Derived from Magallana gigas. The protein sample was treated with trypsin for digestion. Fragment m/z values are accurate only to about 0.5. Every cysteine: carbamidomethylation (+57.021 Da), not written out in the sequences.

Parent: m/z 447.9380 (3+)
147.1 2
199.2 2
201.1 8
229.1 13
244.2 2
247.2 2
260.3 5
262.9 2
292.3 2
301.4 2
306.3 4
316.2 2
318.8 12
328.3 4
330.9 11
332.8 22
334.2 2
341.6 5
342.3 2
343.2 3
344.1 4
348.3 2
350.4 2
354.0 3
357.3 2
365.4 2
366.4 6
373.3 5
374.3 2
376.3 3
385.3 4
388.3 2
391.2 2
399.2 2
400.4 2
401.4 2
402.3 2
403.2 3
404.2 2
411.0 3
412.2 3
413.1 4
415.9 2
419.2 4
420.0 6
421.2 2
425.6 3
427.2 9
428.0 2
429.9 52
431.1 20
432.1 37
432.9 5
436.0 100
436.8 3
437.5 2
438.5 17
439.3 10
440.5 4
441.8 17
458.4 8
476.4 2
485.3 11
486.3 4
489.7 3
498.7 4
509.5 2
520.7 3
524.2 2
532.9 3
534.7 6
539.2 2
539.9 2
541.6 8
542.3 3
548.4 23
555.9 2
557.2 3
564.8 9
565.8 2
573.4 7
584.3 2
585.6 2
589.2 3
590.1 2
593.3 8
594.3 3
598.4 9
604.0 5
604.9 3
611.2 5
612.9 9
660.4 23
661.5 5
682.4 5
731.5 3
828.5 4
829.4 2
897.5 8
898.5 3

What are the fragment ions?
147.1 -> y1, 373.3 -> y3, 573.4 -> y5, 660.4 -> y6, 330.9 -> y6^2+, 731.5 -> y7, 229.1 -> b2, 328.3 -> b3, 427.2 -> b4, 611.2 -> b6, 682.4 -> b7, 485.3 -> b10^2+, 598.4 -> b12^2+, 548.4 -> y11-H2O^2+, 612.9 -> y12-H2O^2+, 593.3 -> b6-H2O, 332.8 -> b7-H2O^2+, 201.1 -> a2, 428.0 -> b4 M+1, 594.3 -> b6-H2O M+1, 661.5 -> y6 M+1

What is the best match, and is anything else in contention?
#1 VEVVPSASSLLIK (confidence 99%)

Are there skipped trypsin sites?
Zero missed sites.

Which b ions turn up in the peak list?
b2, b3, b4, b6, b7, b10 and b12.